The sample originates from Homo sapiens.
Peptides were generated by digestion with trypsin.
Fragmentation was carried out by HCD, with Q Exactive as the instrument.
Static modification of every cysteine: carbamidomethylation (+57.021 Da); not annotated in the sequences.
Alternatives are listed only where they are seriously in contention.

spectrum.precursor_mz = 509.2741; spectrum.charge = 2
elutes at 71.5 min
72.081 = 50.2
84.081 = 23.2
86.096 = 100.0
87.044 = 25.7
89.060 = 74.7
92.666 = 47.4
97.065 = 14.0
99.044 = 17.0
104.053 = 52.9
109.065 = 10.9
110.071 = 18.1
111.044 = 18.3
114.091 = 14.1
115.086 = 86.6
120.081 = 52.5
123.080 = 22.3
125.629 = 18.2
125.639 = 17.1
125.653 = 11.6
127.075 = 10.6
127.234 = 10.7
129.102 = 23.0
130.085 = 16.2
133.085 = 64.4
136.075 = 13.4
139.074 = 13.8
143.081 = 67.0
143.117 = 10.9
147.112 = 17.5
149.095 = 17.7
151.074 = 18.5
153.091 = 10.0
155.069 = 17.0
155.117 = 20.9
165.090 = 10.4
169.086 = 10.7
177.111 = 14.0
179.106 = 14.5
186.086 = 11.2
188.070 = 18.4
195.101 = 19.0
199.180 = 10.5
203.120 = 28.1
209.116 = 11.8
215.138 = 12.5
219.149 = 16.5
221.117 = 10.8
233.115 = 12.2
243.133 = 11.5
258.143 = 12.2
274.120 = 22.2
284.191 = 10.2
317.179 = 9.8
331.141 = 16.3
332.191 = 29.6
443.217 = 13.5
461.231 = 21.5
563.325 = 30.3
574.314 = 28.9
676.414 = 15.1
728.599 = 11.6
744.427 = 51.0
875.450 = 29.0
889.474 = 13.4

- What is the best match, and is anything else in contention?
  (+43.01)-VMGLIEGQK
Match confidence: 0.85

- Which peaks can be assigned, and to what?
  [(147.112, "y1"), (332.191, "y3"), (461.231, "y4"), (574.314, "y5"), (744.427, "y7"), (875.450, "y8"), (143.081, "b1"), (274.120, "b2"), (331.141, "b3"), (129.102, "y1-H2O"), (130.085, "y1-NH3"), (258.143, "y2-NH3"), (443.217, "y4-H2O"), (115.086, "a1"), (186.086, "internal-GQ"), (215.138, "internal-IE-CO"), (243.133, "internal-IE"), (72.081, "V immonium"), (84.081, "K-NH3 immonium"), (86.096, "L/I immonium"), (104.053, "M immonium")]

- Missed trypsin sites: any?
  No missed cleavages.

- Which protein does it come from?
  Aldehyde dehydrogenase, dimeric NADP-preferring (ALDH3A1, P30838), residues 294 to 302.

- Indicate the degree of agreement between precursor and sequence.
  Error in ppm: +1.2 (calculated m/z 509.2735).